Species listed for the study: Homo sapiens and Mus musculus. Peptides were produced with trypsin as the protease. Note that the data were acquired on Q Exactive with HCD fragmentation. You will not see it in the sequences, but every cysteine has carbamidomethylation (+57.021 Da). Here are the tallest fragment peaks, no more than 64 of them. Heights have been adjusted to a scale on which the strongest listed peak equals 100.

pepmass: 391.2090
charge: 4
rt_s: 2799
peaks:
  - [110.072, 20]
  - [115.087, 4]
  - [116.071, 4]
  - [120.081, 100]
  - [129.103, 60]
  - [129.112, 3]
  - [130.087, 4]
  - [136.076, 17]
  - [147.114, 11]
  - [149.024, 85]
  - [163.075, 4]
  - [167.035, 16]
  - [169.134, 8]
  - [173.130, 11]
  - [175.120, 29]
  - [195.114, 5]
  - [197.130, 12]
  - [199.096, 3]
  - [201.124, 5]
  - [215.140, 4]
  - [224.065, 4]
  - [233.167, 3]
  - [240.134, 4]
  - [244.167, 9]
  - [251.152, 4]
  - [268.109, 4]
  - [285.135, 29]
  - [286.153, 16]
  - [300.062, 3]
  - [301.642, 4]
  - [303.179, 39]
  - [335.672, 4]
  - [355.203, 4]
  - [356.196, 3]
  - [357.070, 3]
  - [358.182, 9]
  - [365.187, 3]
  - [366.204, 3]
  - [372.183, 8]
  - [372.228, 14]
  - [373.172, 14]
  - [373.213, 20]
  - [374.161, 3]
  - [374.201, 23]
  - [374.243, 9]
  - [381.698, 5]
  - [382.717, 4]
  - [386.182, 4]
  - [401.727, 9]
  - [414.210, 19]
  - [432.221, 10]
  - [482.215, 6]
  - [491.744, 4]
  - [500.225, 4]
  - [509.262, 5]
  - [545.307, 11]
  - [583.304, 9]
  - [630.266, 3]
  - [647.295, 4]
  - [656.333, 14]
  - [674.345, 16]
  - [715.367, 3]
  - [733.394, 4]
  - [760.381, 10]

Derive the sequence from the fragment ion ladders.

Charge 4+ and m/z 391.2090 put the neutral mass of the precursor at 1560.807 Da.

Series: y; read from: C-terminus; start: water plus a proton (19.018):
y1 175.120: +156.102 = R
y2 303.179: +128.059 = Q
y3 432.221: +129.042 = E
y4 545.307: +113.086 = L/I
y5 674.345: +129.038 = E
Final y -> MH+: 887.47 = residues left unassigned

b series, N-terminal residue first, counted from a proton (1.007):
b2 285.135: +284.128 = maybe F + H; order not shown
b3 386.182: +101.047 = T
b4 500.225: +114.043 = N
b5 647.295: +147.070 = F
b6 760.381: +113.086 = L/I

Between the cleavages of b 760.381 and y 674.345, by the precursor mass: 128.10 = K

Combined: (284.128 Da)TNFLKELEQR. These steps give only the mass of each gap. L = Leu or Ile.

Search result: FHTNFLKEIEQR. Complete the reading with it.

FH weighs 284.127, for the gap of 284.128.
Its calculated mass is 1560.805 Da, and the precursor gives 1560.807.

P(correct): 0.99
Peak assignments:
ion	m/z
y1+	175.120
y2+	303.179
y3+	432.221
y4+	545.307
y5+	674.345
y6++	401.727
b2+	285.135
b3+	386.182
b4+	500.225
b5+	647.295
b6+	760.381
b8++	509.262
y2-NH3+	286.153
y3-H2O+	414.210
y5-H2O+	656.333
b4-H2O+	482.215
b5-NH3+	630.266
b6-NH3++	372.183
imm. H	110.072
imm. F	120.081